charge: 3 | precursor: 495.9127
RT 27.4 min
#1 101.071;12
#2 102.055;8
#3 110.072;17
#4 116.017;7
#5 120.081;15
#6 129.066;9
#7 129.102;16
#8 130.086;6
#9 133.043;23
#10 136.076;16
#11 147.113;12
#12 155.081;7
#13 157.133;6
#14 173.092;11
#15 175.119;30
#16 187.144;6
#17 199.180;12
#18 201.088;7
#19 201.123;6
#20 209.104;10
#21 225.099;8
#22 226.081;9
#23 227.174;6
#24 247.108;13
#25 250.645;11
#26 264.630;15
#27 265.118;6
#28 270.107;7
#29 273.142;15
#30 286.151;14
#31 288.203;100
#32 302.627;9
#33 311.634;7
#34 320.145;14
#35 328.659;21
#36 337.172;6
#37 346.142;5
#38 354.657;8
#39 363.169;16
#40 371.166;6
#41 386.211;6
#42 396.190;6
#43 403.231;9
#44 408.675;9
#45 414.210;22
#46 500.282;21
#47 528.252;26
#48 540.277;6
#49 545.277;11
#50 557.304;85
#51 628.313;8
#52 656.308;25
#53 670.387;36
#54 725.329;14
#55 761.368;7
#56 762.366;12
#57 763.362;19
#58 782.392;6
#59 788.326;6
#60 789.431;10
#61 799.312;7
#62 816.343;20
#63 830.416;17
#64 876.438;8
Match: REQNQC(cam)LGPDIR - 0.99
Modified residues: carbamidomethylation on C6
Precursor mass error: +0.6 ppm
Matched intensity: 61%
Cleavages seen: 10 of 11
Protein match: Protein NDNF (NDNF, Q8TB73)
Residues: 496-507
Protein's organism: Homo sapiens
Precursor neutral mass: 1484.716 Da
Explained peaks: Q immonium at 101.071; E immonium at 102.055; C(cam) immonium at 133.043; int(GP) at 155.081; y1 at 175.119; y4++ at 250.645; b4++ at 264.630; int(GPD) at 270.107; b2 at 286.151; y2 at 288.203; b5-NH3++ at 320.145; b5++ at 328.659; int(QNQ) at 371.166; a3 at 386.211; y3 at 403.231; b6++ at 408.675; b3 at 414.210; y4 at 500.282; b4 at 528.252; y5-NH3 at 540.277; y5 at 557.304; a5 at 628.313; b5 at 656.308; y6 at 670.387; b6-NH3 at 799.312; b6 at 816.343; y7 at 830.416

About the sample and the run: Organism of origin: Homo sapiens. Conditions of this sample: material: tumor tissue; clinical group: adamantinomatous craniopharyngioma. The proteins were cleaved with trypsin. Instrument = Q Exactive Plus; fragmentation = HCD.